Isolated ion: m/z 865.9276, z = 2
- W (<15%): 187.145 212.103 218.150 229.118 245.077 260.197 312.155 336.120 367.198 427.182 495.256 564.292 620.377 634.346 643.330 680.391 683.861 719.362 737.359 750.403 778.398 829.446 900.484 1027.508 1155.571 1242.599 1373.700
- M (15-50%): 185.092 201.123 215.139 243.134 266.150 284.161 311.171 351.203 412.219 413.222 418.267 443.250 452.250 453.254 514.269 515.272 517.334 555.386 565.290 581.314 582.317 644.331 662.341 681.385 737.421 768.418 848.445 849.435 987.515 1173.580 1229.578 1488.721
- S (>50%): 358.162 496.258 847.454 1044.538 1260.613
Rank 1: IEDISEGSYGYVSLAK - 99%
Elemental formula: C77H119N17O28 | Calculated mass: 1729.8410 Da | Precursor error: -0.2 ppm | Share of listed intensity explained: 42% | Cleavages seen: 11 of 15 | Source protein: Serine/threonine-protein kinase KSP1 (KSP1, P38691) | Position in protein: 21-36 | Measured neutral mass: 1729.841 Da | Order not shown by the fragments: I1-E2, G10-Y11, S13-L14, A15-K16
Peak annotations: {"218.150": "y2", "418.267": "y4", "517.334": "y5", "737.421": "y7", "900.484": "y8", "987.515": "y9", "1044.538": "y10", "1173.580": "y11", "1260.613": "y12", "1373.700": "y13", "1488.721": "y14", "243.134": "b2", "358.162": "b3", "201.123": "y2-NH3", "1027.508": "y10-NH3", "1155.571": "y11-H2O", "1242.599": "y12-H2O", "215.139": "a2", "229.118": "int. DI", "245.077": "int. ED"}

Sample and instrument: The specimen is from Saccharomyces cerevisiae. Sample conditions: material: affinity pull-down eluate. Cleavage enzyme: trypsin. MS used: Orbitrap Fusion Lumos. The software merged each recognised isotope cluster into one peak at charge 1.